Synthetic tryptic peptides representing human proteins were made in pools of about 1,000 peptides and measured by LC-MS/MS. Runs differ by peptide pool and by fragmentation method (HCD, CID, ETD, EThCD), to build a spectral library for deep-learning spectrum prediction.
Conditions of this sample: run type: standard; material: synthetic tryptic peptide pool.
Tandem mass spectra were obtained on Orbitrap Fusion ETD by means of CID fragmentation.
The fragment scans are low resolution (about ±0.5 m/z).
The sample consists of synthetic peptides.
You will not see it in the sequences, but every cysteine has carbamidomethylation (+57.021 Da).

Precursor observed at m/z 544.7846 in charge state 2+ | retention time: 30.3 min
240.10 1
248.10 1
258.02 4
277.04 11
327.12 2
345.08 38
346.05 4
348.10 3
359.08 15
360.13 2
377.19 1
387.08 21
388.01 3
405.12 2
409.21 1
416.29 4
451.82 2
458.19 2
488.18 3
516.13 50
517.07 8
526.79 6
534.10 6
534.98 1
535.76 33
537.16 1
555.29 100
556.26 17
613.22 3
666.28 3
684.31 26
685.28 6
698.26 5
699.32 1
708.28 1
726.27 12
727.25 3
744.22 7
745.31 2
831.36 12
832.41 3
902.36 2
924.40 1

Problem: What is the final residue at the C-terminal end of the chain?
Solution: K, that is, lysine.

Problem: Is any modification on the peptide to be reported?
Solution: No, nothing to report.

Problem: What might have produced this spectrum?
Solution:
#1 EGAFEPLPTK - 99%

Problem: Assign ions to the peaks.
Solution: 248.10 [y2]; 258.02 [b3]; 345.08 [y3]; 387.08 [b4-H2O]; 405.12 [b4]; 416.29 [y7 2+]; 451.82 [y8 2+]; 458.19 [y4]; 516.13 [b5-H2O]; 517.07 [b5-H2O M+1]; 534.10 [b5]; 534.98 [b5 M+1]; 535.76 [p-H2O 2+]; 555.29 [y5]; 556.26 [y5 M+1]; 613.22 [b6-H2O]; 666.28 [y6-H2O]; 684.31 [y6]; 685.28 [y6 M+1]; 726.27 [b7-H2O]; 744.22 [b7]; 745.31 [b7 M+1]; 831.36 [y7]; 832.41 [y7 M+1]; 924.40 [b9-H2O]

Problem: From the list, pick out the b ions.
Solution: b3, b4, b5 and b7.

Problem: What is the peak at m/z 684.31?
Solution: That's y6 at m/z 684.31, in other words the last 6 residues (EPLPTK), charge 1+.